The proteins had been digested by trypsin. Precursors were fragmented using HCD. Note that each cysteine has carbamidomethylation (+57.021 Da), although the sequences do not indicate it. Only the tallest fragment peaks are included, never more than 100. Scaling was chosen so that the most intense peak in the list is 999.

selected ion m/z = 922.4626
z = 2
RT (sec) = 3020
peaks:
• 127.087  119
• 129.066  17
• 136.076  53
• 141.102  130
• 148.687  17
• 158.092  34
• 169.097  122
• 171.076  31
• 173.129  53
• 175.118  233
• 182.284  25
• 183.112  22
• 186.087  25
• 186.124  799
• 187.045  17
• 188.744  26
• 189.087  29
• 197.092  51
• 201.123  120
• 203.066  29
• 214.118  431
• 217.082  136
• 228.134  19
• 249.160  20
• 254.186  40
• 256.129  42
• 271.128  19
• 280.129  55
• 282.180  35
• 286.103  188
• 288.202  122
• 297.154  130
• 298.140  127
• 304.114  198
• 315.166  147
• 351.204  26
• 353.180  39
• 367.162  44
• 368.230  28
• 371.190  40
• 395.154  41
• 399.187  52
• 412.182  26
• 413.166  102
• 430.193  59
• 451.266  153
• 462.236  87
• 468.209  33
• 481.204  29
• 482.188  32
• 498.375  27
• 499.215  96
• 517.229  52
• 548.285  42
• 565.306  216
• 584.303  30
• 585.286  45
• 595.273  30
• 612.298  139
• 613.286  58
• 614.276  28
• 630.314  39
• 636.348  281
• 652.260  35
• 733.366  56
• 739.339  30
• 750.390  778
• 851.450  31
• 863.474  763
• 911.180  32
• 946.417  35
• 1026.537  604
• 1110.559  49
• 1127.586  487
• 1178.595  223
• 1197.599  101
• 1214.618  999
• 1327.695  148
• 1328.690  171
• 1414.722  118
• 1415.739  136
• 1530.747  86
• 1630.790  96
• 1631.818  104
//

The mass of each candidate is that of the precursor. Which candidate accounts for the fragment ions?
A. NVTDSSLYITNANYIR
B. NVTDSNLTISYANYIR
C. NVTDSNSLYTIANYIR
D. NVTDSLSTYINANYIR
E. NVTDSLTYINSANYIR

Candidate D. Totals of matched b and y ions: 15 for A, 12 for B, 12 for C, 18 for D and 14 for E.

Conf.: 99%
Annotated peaks:
immonium Y: 136.076
y1-NH3: 158.092
ST-H2O internal: 171.076
VT-CO internal: 173.129
y1: 175.118
VT-H2O internal: 183.112
NA internal: 186.087
a2: 186.124
ST internal: 189.087
b2-NH3: 197.092
VT internal: 201.123
DS internal: 203.066
b2: 214.118
TD internal: 217.082
IN internal: 228.134
TDS-H2O internal: 286.103
y2: 288.202
b3-H2O: 297.154
b3-NH3: 298.140
TDS internal: 304.114
b3: 315.166
b4-H2O: 412.182
b4-NH3: 413.166
b4: 430.193
y3: 451.266
YINA internal: 462.236
b5-H2O: 499.215
b5: 517.229
y4-NH3: 548.285
y4: 565.306
b6-H2O: 612.298
b6-NH3: 613.286
b6: 630.314
y5: 636.348
y6-NH3: 733.366
y6: 750.390
y7: 863.474
y8: 1026.537
y9-NH3: 1110.559
y9: 1127.586
y10-NH3: 1197.599
y10: 1214.618
y11: 1327.695
y11 13C: 1328.690
y12: 1414.722
y14: 1630.790